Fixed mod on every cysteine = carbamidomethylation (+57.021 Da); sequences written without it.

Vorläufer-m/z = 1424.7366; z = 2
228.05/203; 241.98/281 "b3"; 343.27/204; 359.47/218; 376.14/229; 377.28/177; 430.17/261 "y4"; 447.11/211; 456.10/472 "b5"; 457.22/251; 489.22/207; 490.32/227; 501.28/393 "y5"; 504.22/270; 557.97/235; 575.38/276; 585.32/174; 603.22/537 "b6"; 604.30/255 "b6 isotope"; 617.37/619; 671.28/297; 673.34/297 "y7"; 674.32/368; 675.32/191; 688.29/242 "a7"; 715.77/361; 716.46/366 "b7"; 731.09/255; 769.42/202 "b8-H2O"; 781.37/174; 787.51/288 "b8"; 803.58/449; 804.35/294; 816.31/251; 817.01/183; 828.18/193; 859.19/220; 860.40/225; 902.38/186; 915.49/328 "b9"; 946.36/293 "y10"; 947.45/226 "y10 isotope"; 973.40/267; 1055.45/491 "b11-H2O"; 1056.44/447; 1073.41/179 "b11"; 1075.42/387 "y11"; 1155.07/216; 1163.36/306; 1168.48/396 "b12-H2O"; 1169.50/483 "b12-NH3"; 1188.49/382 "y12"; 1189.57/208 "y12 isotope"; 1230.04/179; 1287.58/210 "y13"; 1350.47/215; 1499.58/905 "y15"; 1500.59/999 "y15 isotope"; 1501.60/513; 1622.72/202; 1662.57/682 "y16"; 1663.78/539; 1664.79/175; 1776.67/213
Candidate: IGAVDFLAQGTIYPDVIESGEGDAAVIK (99%)
Mods: none | Theoretical neutral mass: 2847.4542 Da | Precursor error: +1.6 ppm | Share of listed intensity explained: 48% | Bonds covered: 16 of 27 | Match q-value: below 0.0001 | Taxon: Filifactor alocis | Stretches of unproven order: I1-A3, V4-D5, G10-T11, P14-D15, S19-E21, G22-D23, A25-K28

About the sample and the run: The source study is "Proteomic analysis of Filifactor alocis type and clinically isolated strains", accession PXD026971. Material from Filifactor alocis was analysed. Experimental condition: material: cells; medium: fastidious anaerobe agar; time: 3 days; extract: tryptic digest (PreOmics iST). Proteins were digested with trypsin. Spectra were recorded on Orbitrap Fusion using HCD fragmentation. MS2 resolution: low (0.5 m/z tolerance).